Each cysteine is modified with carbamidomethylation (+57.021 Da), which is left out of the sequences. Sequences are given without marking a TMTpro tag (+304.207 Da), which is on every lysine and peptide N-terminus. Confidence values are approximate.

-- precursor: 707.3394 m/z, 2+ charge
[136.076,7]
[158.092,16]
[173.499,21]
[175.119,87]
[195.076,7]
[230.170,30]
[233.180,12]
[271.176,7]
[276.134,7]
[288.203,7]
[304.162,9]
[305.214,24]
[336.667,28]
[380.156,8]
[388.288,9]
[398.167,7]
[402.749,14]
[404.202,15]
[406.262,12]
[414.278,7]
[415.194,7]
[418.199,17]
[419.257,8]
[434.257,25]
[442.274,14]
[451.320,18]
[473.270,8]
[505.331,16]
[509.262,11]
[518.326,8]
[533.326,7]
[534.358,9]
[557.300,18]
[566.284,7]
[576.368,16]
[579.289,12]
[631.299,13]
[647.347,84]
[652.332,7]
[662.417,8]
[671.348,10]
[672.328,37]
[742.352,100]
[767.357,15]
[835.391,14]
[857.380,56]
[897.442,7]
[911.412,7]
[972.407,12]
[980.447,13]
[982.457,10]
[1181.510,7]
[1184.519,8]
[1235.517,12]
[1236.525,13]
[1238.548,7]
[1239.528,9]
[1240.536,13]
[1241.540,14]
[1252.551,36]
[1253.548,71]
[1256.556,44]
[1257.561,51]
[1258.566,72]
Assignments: 175.119 [y1] | 304.162 [y2] | 579.289 [y4] | 742.352 [y5] | 857.380 [y6] | 972.407 [y7] | 442.274 [b1] | 557.300 [b2] | 672.328 [b3] | 835.391 [b4] | 418.199 [b4 2+] | 982.457 [b5] | 158.092 [y1-NH3] | 415.194 [y3-NH3] | 414.278 [a1] | 136.076 [immonium Y] | 305.214 [tag ion]
Top candidate: HDDYFQER, confident
Modifications: only the fixed ones | Monoisotopic mass: 1412.6645 Da | Share of listed intensity explained: 35% | Source protein: Cleavage and polyadenylation specificity factor subunit 7 (Cpsf7, Q5XI29) | Protein positions: 439-446 | Species: Rattus norvegicus

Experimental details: Sample: Rattus norvegicus. Recorded for this sample: material: whole brain. Enzyme: trypsin. Precursors were fragmented using HCD; instrument: Orbitrap Fusion.